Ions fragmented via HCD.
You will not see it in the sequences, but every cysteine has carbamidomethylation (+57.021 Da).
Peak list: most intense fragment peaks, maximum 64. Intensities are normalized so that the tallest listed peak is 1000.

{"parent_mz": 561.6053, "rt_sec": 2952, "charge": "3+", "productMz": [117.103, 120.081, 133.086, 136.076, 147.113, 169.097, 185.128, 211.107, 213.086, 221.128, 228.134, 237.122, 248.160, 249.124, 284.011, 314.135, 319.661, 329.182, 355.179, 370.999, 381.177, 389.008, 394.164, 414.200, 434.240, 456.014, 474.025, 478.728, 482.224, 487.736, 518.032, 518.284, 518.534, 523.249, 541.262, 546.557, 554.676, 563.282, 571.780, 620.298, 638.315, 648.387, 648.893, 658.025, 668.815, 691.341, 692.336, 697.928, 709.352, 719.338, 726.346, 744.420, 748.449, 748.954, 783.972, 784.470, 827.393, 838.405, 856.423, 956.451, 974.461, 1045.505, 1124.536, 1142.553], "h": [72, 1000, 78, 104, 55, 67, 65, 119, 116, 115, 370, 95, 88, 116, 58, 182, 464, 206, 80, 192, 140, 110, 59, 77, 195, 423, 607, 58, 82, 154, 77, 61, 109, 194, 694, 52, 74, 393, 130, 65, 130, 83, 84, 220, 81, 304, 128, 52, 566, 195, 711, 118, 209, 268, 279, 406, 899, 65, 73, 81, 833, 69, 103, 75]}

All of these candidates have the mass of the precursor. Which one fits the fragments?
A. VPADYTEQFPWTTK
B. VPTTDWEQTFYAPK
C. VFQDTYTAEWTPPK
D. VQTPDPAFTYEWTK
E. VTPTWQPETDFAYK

Candidate D.

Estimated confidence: confident
Annotated peaks: y1 (147.113), y2 (248.160), y3 (434.240), y4 (563.282), y5 (726.346), y6 (827.393), y6 2+ (414.200), y7 (974.461), y7 2+ (487.736), y8 (1045.505), y8 2+ (523.249), y9 (1142.553), y9 2+ (571.780), b2 (228.134), b3 (329.182), b5 (541.262), b6 (638.315), b7 (709.352), b8 (856.423), y7-H2O (956.451), y7-H2O 2+ (478.728), y9-H2O (1124.536), y11-H2O 2+ (668.815), y12-H2O 2+ (719.338), b2-NH3 (211.107), b6-H2O (620.298), b7-H2O (691.341), b8-H2O (838.405), internal PA (169.097), internal PD (213.086), internal FT-CO (221.128), internal FT (249.124), internal TPD (314.135), internal PDPA (381.177), internal TYE (394.164), F immonium (120.081), Y immonium (136.076)